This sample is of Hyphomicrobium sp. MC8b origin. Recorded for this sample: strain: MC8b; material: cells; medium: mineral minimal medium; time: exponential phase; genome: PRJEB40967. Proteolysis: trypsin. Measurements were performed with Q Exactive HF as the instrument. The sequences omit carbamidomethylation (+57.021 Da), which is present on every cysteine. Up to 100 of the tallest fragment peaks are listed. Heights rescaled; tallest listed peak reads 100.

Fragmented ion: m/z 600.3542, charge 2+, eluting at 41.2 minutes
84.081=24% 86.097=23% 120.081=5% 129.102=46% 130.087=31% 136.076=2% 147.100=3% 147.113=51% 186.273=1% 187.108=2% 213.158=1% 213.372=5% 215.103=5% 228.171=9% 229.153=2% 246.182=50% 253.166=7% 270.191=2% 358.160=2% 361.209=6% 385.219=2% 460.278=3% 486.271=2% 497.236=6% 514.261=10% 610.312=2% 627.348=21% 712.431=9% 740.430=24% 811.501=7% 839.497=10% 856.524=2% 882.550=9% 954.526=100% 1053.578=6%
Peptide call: IRDEIIVDVK (99%)
PTMs: none | Chemical formula: C53H94N14O17 | Error: +1.4 ppm | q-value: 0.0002 | Measured neutral mass: 1198.694 Da | Order taken from the database: I1-R2
Marked peaks: 954.526 is b8, 147.113 is y1, 246.182 is y2, 129.102 is y1-H2O, 130.087 is y1-NH3, 740.430 is b6, 84.081 is imm(K-NH3), 86.097 is imm(L/I), 627.348 is b5, 839.497 is b7, 514.261 is b4, 712.431 is a6, 228.171 is y2-H2O, 811.501 is a7, 253.166 is b2-NH3, 361.209 is y3, 497.236 is b4-NH3, 215.103 is internal VD, 460.278 is y4, 187.108 is internal VD-CO, 270.191 is b2, 358.160 is internal DEI, 385.219 is b3, 229.153 is y2-NH3, 213.158 is internal IV